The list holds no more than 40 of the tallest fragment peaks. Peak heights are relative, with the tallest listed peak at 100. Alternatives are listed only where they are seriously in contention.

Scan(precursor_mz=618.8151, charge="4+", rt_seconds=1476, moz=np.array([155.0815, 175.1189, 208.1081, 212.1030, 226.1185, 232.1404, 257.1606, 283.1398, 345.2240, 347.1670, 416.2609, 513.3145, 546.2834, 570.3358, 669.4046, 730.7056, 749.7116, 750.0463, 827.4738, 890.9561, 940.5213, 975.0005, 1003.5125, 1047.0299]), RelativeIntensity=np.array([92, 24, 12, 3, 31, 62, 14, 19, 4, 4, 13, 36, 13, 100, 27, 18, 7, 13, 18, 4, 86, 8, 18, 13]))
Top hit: no peptide assigned
Measured neutral mass: 2471.231 Da

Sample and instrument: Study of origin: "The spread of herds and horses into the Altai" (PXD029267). The sample was obtained from Homo sapiens. Dental calculus demineralised in 0.5 M EDTA, reduced, alkylated, trypsin digested via FASP (Z samples) or SP3 (DA samples), C18 StageTip clean-up; nanoLC C18 HSS T3, data-dependent HCD top-12 on Q Exactive or Q Exactive HF. Conditions of this sample: material: dental calculus (ancient). Peptides were generated by digestion with trypsin. Measurements were performed with Q Exactive HF as the instrument.